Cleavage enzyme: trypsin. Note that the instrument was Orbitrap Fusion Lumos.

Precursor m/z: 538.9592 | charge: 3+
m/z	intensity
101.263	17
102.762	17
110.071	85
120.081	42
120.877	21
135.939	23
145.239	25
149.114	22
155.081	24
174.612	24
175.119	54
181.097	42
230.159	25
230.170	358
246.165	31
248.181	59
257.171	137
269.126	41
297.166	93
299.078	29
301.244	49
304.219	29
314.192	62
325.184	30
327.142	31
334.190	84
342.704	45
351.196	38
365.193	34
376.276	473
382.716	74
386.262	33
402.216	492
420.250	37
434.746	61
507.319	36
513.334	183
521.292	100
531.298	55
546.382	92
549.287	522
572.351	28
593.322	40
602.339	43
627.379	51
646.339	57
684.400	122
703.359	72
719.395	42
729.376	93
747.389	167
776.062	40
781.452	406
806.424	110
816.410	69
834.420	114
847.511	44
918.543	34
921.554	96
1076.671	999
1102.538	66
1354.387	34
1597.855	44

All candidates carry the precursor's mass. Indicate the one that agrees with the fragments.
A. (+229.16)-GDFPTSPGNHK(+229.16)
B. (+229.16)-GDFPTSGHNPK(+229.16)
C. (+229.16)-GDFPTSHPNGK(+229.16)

A
Matched b and y ions by option: 15 for A, 8 for B and 8 for C.

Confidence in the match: 0.99
Peak identities: 376.276 y1+ +K(+229.16), 513.334 y2+ +H, 257.171 y2++, 627.379 y3+ +N, 314.192 y3++, 684.400 y4+ +G, 342.704 y4++, 781.452 y5+ +P, 434.746 y6++ +S, 402.216 b2+ +(+229.16)-GD, 549.287 b3+ +F, 646.339 b4+ +P, 747.389 b5+ +T, 834.420 b6+ +S, 1102.538 b9+ +PGN, 334.190 y4-NH3++, 382.716 y5-NH3++, 729.376 b5-H2O+, 816.410 b6-H2O+, 521.292 a3+, 719.395 a5+, 806.424 a6+, 155.081 internal-PG, 269.126 internal-PGN, 110.071 Imm-H, 120.081 Imm-F, 230.170 cleaved tag